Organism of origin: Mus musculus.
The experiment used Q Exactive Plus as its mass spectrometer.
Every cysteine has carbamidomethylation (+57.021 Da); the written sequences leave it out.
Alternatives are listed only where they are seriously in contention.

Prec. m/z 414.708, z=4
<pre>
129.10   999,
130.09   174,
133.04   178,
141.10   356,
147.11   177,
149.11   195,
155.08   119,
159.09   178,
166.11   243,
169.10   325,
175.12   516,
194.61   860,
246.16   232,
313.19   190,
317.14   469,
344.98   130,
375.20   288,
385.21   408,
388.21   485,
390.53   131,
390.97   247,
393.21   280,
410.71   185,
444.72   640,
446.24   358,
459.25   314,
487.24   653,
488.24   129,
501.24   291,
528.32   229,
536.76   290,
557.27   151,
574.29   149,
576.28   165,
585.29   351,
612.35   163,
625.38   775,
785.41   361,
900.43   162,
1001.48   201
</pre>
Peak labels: y1 = 175.12, y4 = 528.32, y5 = 625.38, y5++ = 313.19, y6 = 785.41, y6++ = 393.21, y7 = 900.43, y8 = 1001.48, y8++ = 501.24, y9++ = 536.76, y10++ = 585.29, y10+++ = 390.53, b2 = 317.14, b4 = 487.24, y10-H2O++ = 576.28, a3 = 388.21, a4 = 459.25, int AP-CO = 141.10, int AP = 169.10, Imm-C(cam) = 133.04, b4 M+1 = 488.24
Proposed peptide: RCVAPATDCPPQKR (0.99)
Modified residues: only the fixed ones | Calculated monoisotopic mass: 1654.8032 Da | Bond coverage: 9 of 13 | Order taken from the database: R1-C2, V3-A4, P11-K13